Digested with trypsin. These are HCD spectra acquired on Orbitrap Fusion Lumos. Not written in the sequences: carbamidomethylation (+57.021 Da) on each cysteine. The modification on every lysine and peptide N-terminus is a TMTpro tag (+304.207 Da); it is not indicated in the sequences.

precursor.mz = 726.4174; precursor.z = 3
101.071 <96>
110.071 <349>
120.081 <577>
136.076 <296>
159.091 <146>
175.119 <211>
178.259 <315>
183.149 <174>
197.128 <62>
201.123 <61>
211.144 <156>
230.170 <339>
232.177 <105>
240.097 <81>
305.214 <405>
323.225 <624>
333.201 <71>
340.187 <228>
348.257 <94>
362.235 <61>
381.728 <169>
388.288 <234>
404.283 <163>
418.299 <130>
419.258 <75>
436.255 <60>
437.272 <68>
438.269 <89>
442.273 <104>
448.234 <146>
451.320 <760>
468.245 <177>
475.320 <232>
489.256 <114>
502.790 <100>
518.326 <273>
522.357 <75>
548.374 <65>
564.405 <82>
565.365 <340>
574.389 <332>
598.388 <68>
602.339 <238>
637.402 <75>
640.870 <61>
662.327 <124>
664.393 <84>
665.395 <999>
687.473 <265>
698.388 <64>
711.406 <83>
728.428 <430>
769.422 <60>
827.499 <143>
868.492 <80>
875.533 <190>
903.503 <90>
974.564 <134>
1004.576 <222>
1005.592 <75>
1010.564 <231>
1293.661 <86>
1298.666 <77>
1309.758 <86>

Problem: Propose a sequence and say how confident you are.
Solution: NVFPLEQAFVYNK - very high

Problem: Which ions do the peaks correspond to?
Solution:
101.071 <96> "Imm-Q"
110.071 <349> "none"
120.081 <577> "Imm-F"
136.076 <296> "Imm-Y"
159.091 <146> "none"
175.119 <211> "none"
178.259 <315> "none"
183.149 <174> "none"
197.128 <62> "none"
201.123 <61> "none"
211.144 <156> "none"
230.170 <339> "none"
232.177 <105> "none"
240.097 <81> "none"
305.214 <405> "intact tag"
323.225 <624> "none"
333.201 <71> "none"
340.187 <228> "int PLE"
348.257 <94> "none"
362.235 <61> "none"
381.728 <169> "none"
388.288 <234> "none"
404.283 <163> "none"
418.299 <130> "none"
419.258 <75> "b1"
436.255 <60> "none"
437.272 <68> "none"
438.269 <89> "none"
442.273 <104> "none"
448.234 <146> "none"
451.320 <760> "y1"
468.245 <177> "int PLEQ"
475.320 <232> "none"
489.256 <114> "none"
502.790 <100> "none"
518.326 <273> "b2"
522.357 <75> "none"
548.374 <65> "none"
564.405 <82> "none"
565.365 <340> "y2"
574.389 <332> "none"
598.388 <68> "none"
602.339 <238> "none"
637.402 <75> "a3"
640.870 <61> "none"
662.327 <124> "none"
664.393 <84> "none"
665.395 <999> "b3"
687.473 <265> "none"
698.388 <64> "none"
711.406 <83> "y3-NH3"
728.428 <430> "y3"
769.422 <60> "none"
827.499 <143> "y4"
868.492 <80> "none"
875.533 <190> "b5"
903.503 <90> "none"
974.564 <134> "y5"
1004.576 <222> "b6"
1005.592 <75> "none"
1010.564 <231> "none"
1293.661 <86> "none"
1298.666 <77> "none"
1309.758 <86> "none"

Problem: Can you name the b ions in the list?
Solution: b1, b2, b3, b5 and b6.